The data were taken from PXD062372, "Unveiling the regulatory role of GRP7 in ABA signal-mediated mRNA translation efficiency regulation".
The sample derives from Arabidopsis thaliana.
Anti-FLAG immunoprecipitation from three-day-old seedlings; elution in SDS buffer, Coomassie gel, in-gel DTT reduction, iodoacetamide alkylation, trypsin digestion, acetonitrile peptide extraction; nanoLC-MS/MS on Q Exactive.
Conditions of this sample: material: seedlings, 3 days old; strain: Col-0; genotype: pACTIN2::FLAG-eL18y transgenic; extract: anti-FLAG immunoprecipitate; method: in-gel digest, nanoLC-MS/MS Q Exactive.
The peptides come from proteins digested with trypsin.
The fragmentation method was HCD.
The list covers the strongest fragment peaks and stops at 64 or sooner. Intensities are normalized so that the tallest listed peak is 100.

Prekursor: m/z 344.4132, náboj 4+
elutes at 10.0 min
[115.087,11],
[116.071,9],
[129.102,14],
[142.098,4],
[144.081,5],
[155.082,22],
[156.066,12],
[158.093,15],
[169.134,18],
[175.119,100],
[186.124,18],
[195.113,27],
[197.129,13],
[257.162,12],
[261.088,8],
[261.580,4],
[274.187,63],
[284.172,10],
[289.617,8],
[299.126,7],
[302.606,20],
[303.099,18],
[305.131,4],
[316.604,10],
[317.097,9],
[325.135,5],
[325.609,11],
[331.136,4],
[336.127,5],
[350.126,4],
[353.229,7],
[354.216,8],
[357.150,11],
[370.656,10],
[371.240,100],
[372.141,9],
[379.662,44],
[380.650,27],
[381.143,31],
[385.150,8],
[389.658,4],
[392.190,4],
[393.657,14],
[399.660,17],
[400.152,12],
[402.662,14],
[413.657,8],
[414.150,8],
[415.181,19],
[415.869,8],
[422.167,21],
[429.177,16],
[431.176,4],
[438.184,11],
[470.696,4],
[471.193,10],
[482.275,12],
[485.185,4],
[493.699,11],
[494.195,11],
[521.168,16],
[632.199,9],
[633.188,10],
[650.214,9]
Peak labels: nothing assigned
Suggested sequence: unknown
Neutral mass: 1373.624 Da